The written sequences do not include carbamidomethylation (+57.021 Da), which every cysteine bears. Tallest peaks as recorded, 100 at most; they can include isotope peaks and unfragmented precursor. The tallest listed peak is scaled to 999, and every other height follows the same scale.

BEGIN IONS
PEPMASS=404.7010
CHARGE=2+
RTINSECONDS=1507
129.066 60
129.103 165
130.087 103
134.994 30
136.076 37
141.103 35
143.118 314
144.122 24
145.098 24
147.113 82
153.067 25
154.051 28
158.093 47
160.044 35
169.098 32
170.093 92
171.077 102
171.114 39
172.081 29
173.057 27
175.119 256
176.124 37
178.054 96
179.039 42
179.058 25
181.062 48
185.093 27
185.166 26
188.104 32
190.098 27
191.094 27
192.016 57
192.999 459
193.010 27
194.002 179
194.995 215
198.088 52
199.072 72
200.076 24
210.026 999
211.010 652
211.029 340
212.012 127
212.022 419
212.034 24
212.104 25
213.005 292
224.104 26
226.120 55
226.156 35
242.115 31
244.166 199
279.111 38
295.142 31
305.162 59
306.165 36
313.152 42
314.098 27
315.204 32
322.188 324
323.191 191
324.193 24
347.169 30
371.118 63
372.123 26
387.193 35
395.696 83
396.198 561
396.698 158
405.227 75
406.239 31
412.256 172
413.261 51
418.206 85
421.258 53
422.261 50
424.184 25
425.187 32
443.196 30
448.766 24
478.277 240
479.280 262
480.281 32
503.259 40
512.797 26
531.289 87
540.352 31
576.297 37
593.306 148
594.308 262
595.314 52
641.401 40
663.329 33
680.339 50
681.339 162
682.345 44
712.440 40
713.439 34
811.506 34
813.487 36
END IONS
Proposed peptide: QSDGVFR (confidence 99%)
PTMs: none
Calculated monoisotopic mass: 807.3875 Da
Share of listed intensity explained: 15%
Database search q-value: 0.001
From protein: Photosystem II CP47 reaction center protein (psbB, P37255)
Protein positions: 438-444
Precursor neutral mass: 807.387 Da
Order not fixed by the main ion series: none
Annotation: 175.119 is y1; 322.188 is y2; 421.258 is y3; 478.277 is y4; 593.306 is y5; 680.339 is y6; 158.093 is y1-NH3; 305.162 is y2-NH3; 198.088 is b2-H2O; 199.072 is b2-NH3; 314.098 is b3-NH3; 371.118 is b4-NH3; 188.104 is a2; 395.696 is parent-H2O++; 176.124 is y1 isotope; 200.076 is b2-NH3 isotope; 372.123 is b4-NH3 isotope

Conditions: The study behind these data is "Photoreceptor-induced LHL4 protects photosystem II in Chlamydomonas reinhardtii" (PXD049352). The sample was prepared from Chlamydomonas reinhardtii. Digestion enzyme: trypsin. Acquired on Orbitrap Exploris 480.